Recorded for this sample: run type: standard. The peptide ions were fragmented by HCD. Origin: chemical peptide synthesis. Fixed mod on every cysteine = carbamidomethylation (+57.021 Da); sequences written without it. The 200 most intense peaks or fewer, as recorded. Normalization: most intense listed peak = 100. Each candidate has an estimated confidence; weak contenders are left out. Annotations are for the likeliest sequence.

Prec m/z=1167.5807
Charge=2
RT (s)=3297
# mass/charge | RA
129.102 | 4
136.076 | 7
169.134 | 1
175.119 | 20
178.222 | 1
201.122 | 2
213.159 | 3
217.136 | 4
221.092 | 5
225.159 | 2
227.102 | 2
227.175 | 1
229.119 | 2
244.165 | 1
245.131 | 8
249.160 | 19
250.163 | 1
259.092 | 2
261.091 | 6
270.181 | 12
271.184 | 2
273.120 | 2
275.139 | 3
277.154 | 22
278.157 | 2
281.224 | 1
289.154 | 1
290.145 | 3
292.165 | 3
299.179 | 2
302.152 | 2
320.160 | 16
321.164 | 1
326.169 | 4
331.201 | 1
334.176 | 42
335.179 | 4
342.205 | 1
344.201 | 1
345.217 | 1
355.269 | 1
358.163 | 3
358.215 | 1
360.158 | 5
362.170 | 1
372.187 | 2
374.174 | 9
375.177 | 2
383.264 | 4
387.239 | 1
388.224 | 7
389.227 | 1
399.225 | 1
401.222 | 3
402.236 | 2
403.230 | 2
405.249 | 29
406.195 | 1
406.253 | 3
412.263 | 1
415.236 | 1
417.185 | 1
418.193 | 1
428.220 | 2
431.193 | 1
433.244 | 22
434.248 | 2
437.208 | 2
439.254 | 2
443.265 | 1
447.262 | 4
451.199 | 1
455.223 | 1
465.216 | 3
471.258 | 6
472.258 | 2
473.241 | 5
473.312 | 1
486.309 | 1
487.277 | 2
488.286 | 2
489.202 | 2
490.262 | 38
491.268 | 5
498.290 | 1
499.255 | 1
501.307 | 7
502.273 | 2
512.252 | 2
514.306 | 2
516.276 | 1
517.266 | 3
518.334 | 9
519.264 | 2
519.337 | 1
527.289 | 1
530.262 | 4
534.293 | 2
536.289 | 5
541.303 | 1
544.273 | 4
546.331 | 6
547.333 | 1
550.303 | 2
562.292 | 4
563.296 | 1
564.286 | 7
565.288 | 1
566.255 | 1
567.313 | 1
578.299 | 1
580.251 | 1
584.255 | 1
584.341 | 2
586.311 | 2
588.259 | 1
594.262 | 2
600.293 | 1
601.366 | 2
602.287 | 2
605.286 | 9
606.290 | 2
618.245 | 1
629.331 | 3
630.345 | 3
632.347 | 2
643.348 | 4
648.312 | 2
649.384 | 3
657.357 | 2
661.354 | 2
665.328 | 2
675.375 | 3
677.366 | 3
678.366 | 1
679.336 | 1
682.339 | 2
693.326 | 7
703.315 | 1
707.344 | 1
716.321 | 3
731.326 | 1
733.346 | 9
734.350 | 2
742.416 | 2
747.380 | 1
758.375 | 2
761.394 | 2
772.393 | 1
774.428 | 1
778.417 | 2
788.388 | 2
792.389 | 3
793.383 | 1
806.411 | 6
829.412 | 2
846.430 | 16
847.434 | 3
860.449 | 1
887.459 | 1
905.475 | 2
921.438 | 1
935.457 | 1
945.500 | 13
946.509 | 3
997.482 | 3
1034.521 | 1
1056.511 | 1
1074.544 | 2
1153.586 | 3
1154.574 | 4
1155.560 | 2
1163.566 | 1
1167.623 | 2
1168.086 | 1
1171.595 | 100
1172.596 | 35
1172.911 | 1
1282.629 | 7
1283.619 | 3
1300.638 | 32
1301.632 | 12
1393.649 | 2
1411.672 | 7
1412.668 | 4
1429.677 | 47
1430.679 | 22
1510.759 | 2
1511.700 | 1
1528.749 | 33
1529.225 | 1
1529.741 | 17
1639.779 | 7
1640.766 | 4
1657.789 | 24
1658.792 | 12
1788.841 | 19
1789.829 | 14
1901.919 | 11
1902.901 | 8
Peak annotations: y1 +R = 175.119; y2 +D = 290.145; y3 +L = 403.230; y4 +S = 490.262; y5 +D = 605.286; y6 +Q = 733.346; y7 +L = 846.430; y8 +V = 945.500; y9 +E = 1074.544; y10 +P = 1171.595; y11 +E = 1300.638; y12 +E = 1429.677; y13 +V = 1528.749; y14 +E = 1657.789; y15 +M = 1788.841; y16 +L = 1901.919; b2 +LY = 277.154; b3 +G = 334.176; b4 +V = 433.244; b5 +L = 546.331; b6 +M = 677.366; b7 +E = 806.411; b8 +V = 905.475; b9 +E = 1034.521; b10 +E = 1163.566; y2-NH3 = 273.120; y5-NH3 = 588.259; y6-NH3 = 716.321; y10-H2O = 1153.586; y10-NH3 = 1154.574; y11-H2O = 1282.629; y12-H2O = 1411.672; y14-H2O = 1639.779; b4-H2O = 415.236; a2 = 249.160; a4 = 405.249; a5 = 518.334; a7 = 778.417; internal SL = 201.122; internal VL = 213.159; internal LM-CO = 217.136; internal YG = 221.092; internal EP = 227.102; internal EV = 229.119; internal LM = 245.131; internal EE = 259.092; internal ME = 261.091; internal GVL = 270.181; internal YGV = 320.160; internal PEV = 326.169; internal EVL = 342.205; internal VLM = 344.201; internal EVE = 358.163; internal MEV = 360.158; internal LME = 374.174; internal GVLM = 401.222; internal PEVL = 439.254; internal VLME = 473.241; internal MEVE = 489.202; internal PEVLQ = 567.313; internal PEVLQD = 682.339; imm. Y = 136.076; a2 iso1 = 250.163; internal GVL iso1 = 271.184; b2 iso1 = 278.157; internal YGV iso1 = 321.164; b3 iso1 = 335.179; internal LME iso1 = 375.177; a4 iso1 = 406.253; b4 iso1 = 434.248; y4 iso1 = 491.268; a5 iso1 = 519.337; b5 iso1 = 547.333; y5 iso1 = 606.290; b6 iso1 = 678.366; y6 iso1 = 734.350; y7 iso1 = 847.434; y8 iso1 = 946.509; y10 iso1 = 1172.596; y11 iso1 = 1301.632; y12-H2O iso1 = 1412.668; y12 iso1 = 1430.679; y13 iso1 = 1529.741; y14 iso1 = 1658.792; y15 iso1 = 1789.829
Best match: LYGVLMEVEEPEVLQDSLDR (99%)
Elemental formula: C102H164N24O36S | Theoretical neutral mass: 2333.1461 Da | Precursor error: +0.3 ppm | Matched intensity: 78% | Neutral mass: 2333.147 Da | Order taken from the database: L1-Y2